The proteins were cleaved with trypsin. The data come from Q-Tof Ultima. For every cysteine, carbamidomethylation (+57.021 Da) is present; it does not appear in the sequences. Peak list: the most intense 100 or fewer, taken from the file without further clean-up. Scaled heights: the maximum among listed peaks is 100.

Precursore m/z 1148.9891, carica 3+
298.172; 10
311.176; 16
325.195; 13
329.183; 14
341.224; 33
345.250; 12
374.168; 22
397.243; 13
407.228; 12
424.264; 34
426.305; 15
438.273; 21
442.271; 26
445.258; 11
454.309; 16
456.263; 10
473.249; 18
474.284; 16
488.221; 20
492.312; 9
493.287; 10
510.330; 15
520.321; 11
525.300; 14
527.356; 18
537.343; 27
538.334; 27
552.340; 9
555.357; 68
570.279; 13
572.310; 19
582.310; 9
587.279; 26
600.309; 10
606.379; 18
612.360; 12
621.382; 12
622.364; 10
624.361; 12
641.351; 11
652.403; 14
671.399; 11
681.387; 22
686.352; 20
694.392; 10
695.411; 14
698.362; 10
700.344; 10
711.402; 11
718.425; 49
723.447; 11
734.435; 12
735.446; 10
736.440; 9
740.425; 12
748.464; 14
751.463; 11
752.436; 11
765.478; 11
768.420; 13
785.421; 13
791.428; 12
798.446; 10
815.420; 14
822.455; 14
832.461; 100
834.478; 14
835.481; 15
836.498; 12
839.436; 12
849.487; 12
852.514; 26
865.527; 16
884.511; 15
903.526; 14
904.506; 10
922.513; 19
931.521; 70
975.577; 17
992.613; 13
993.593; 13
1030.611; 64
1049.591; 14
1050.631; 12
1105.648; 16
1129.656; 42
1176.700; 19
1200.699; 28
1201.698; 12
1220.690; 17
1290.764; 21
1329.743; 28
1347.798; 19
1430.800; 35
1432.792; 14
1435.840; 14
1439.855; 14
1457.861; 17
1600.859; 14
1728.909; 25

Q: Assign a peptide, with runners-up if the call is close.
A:
1. LLNLTPLSPGVALSVAGLGAGLTEAVVVNPFEVVK - 0.99

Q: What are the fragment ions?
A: 345.250 -> y3, 474.284 -> y4, 621.382 -> y5, 311.176 -> y5^2, 718.425 -> y6, 832.461 -> y7, 931.521 -> y8, 1030.611 -> y9, 1129.656 -> y10, 1200.699 -> y11, 1329.743 -> y12, 1430.800 -> y13, 1600.859 -> y15, 836.498 -> y16^2, 1728.909 -> y17, 341.224 -> b3, 454.309 -> b4, 555.357 -> b5, 652.403 -> b6, 765.478 -> b7, 852.514 -> b8, 1105.648 -> b11, 1176.700 -> b12, 815.420 -> y7-NH3, 537.343 -> b5-H2O, 538.334 -> b5-NH3, 748.464 -> b7-NH3, 834.478 -> b8-H2O, 835.481 -> b8-NH3, 1457.861 -> b15-H2O, 426.305 -> a4, 527.356 -> a5, 298.172 -> PLS internal, 329.183 -> NLT internal, 374.168 -> PFE internal, 438.273 -> PGVAL internal, 442.271 -> LNLT internal, 488.221 -> NPFE internal, 525.300 -> PGVALS internal, 572.310 -> PFEVV internal, 1201.698 -> y11 isotope

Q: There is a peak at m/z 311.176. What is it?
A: Peak m/z 311.176 -> y5^2: the last 5 residues (FEVVK), charge 2+.